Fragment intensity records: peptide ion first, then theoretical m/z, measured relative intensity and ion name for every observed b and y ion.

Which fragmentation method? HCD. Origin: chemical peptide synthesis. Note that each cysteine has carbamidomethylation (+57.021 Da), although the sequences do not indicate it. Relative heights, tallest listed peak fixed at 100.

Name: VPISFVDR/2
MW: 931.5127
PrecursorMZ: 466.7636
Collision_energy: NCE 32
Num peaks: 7
197.128 13 b2
389.214 3 y3
417.229 30 y7^2
536.283 9 y4
623.315 100 y5
736.399 49 y6
833.452 22 y7

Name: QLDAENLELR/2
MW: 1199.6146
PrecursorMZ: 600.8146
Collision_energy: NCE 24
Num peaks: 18
175.119 13 y1
242.150 29 b2
288.203 33 y2
357.177 8 b3
387.211 1 y6^2
417.246 43 y3
422.730 6 y7^2
428.214 4 b4
480.243 9 y8^2
530.330 28 y4
536.785 3 y9^2
557.257 3 b5
644.373 76 y5
773.415 58 y6
784.384 4 b7
844.452 32 y7
959.479 100 y8
1072.563 8 y9

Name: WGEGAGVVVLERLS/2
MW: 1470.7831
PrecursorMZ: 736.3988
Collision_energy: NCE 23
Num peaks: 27
219.134 4 y2
244.108 19 b2
373.151 37 b3
375.235 21 y3
430.172 12 b4
501.209 38 b5
504.278 32 y4
558.231 7 b6
614.848 17 y12^2
617.362 58 y5
627.336 37 b12^2
643.359 6 y13^2
657.299 45 b7
683.878 72 b13^2
716.430 69 y6
756.367 31 b8
815.499 100 y7
855.436 20 b9
914.567 15 y8
968.520 9 b10
971.588 67 y9
1042.625 14 y10
1097.563 6 b11
1099.647 30 y11
1228.690 8 y12
1253.664 2 b12
1285.711 11 y13

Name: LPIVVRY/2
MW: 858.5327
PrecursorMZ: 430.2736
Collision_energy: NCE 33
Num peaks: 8
182.081 4 y1
211.144 27 b2
338.182 3 y2
373.732 47 y6^2
437.251 18 y3
536.319 100 y4
649.403 78 y5
746.456 37 y6

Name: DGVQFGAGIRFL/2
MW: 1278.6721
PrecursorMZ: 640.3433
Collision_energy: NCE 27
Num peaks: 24
132.102 2 y1
173.056 6 b2
272.124 47 b3
279.170 11 y2
367.221 1 y7^2
400.183 29 b4
435.271 32 y3
440.756 2 y8^2
501.262 7 b10^2
504.785 21 y9^2
547.251 18 b5
548.355 9 y4
554.319 3 y10^2
574.796 3 b11^2
604.273 4 b6
605.377 47 y5
675.310 7 b7
676.414 19 y6
732.331 4 b8
733.436 100 y7
845.415 3 b9
880.504 85 y8
1001.516 7 b10
1008.562 32 y9

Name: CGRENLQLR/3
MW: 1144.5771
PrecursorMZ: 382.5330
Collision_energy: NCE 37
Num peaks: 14
175.119 100 y1
218.059 3 b2
252.105 2 b4^2
288.203 42 y2
309.127 2 b5^2
374.160 10 b3
416.262 39 y3
493.281 14 y8^2
503.203 9 b4
529.346 9 y4
617.246 27 b5
643.389 5 y5
730.330 2 b6
772.431 5 y6

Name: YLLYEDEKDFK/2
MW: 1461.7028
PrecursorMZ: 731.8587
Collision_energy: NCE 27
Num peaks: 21
147.113 8 y1
277.155 100 b2
294.181 48 y2
390.239 24 b3
409.208 6 y3
537.303 3 y4
553.302 3 b4
585.272 1 b9^2
593.785 57 y9^2
650.327 18 y10^2
666.346 9 y5
682.345 2 b5
781.373 15 y6
797.372 2 b6
910.415 32 y7
926.414 1 b7
1073.479 66 y8
1169.536 26 b9
1186.563 58 y9
1299.647 3 y10
1316.604 3 b10

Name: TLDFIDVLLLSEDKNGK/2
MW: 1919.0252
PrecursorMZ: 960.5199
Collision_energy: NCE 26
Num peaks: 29
147.113 10 y1
204.134 22 y2
215.139 13 b2
318.177 15 y3
330.166 37 b3
446.272 21 y4
477.234 38 b4
561.299 22 y5
590.318 15 b5
665.864 12 y12^2
690.342 22 y6
705.345 28 b6
722.406 15 y13^2
777.374 80 y7
795.940 31 y14^2
804.414 27 b7
853.454 70 y15^2
890.458 76 y8
909.996 10 y16^2
917.498 32 b8
1003.542 75 y9
1030.582 19 b9
1116.626 91 y10
1143.666 18 b10
1215.694 33 y11
1330.721 100 y12
1443.805 28 y13
1590.874 15 y14
1705.901 12 y15

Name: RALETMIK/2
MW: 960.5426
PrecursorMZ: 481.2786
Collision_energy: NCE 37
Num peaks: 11
147.113 51 y1
228.146 1 b2
260.197 17 y2
286.164 2 b5^2
341.230 5 b3
391.237 2 y3
470.272 29 b4
492.285 2 y4
571.320 79 b5
702.360 100 b6
815.444 12 b7

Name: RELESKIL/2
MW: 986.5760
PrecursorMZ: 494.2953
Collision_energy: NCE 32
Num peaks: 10
132.102 3 y1
245.186 15 y2
286.151 2 b2
372.206 7 b6^2
399.235 5 b3
428.748 46 b7^2
528.278 29 b4
615.310 49 b5
743.405 100 b6
856.489 4 b7

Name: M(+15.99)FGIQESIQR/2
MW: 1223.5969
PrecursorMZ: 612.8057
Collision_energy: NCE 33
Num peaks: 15
175.119 16 y1
295.111 61 b2
303.178 13 y2
352.133 43 b3
380.701 2 y6^2
416.262 7 y3
465.217 6 b4
503.294 36 y4
539.288 1 y9^2
593.275 2 b5
632.336 46 y5
760.395 91 y6
873.479 25 y7
930.500 100 y8
1077.569 18 y9